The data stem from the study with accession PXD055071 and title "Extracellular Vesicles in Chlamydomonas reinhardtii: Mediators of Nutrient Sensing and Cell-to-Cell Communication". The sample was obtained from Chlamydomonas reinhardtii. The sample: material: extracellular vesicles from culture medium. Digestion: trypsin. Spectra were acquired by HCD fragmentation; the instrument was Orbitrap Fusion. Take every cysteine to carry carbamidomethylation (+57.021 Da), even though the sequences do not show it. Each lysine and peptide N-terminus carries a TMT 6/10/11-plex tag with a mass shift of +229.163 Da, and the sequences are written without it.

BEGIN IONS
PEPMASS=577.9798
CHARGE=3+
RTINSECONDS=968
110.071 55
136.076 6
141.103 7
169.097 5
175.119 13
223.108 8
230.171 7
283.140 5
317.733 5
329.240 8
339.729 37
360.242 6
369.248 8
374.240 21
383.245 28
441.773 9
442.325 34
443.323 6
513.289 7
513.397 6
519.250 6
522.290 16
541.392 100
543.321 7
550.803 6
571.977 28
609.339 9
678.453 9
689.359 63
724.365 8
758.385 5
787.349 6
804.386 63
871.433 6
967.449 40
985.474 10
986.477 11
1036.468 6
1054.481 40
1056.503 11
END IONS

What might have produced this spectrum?
VLVHSYN(+0.98)GIQSER [confident]

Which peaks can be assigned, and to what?
110.071 is immonium H; 136.076 is immonium Y; 175.119 is y1+; 230.171 is cleaved tag; 329.240 is b1+; 339.729 is b4++; 374.240 is b5-H2O++; 383.245 is b5++; 442.325 is b2+; 513.289 is b7-H2O++; 513.397 is a3+; 519.250 is y4+; 522.290 is b7++; 541.392 is b3+; 550.803 is b8++; 571.977 is p-H2O+++; 678.453 is b4+; 689.359 is y6+; 804.386 is y7+; 967.449 is y8+; 1036.468 is y9-H2O+; 1054.481 is y9+

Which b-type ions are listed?
b1, b2, b3, b4, b5, b7 and b8.

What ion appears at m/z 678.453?
The peak at m/z 678.453 comes from b4+, that is, the first 4 residues (VLVH), charge 1+.

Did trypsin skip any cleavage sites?
No site was missed.

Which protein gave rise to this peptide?
Peptidase M11 gametolysin domain-containing protein (CHLRE_09g393700v5, A8IZV1), residues 551 to 563; the same sequence is also encoded elsewhere (other genes: 1).